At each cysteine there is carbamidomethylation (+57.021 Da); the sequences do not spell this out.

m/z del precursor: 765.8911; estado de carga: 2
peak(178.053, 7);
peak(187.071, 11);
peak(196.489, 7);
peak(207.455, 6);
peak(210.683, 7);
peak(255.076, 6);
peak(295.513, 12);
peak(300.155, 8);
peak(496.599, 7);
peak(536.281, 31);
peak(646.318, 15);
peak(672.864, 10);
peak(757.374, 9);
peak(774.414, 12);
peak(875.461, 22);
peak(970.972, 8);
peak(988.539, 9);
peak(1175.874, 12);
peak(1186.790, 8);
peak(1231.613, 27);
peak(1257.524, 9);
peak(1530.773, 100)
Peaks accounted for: 187.071: b2 | 300.155: b3 | 646.318: y5 | 672.864: y11++ | 757.374: b7 | 774.414: y6 | 875.461: y7 | 988.539: y8 | 1231.613: y10 | 1530.773: p
Top hit: DAIENLTKEDVQR - 99%
Calculated mass: 1529.7686 Da; Precursor error: -0.6 ppm; Explained intensity: 65%; Bonds covered: 6 of 12; Species: Flavobacterium johnsoniae; Residues whose order the peaks leave open: D1-A2, E4-N5, E9-R13

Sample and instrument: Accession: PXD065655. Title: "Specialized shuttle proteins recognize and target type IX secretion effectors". Sampled organism(s): Flavobacterium johnsoniae. Sample details: strain: CJ1827 (streptomycin-resistant derivative of ATCC 17061); material: cell lysate; medium: Casitone Yeast Extract (CYE); extract: anti-GFP co-immunoprecipitation after DSSO cross-linking. Peptides were generated by digestion with trypsin. Instrument used: Q Exactive Plus. Processing: isotope clusters collapsed and converted to charge 1; other peaks left as measured.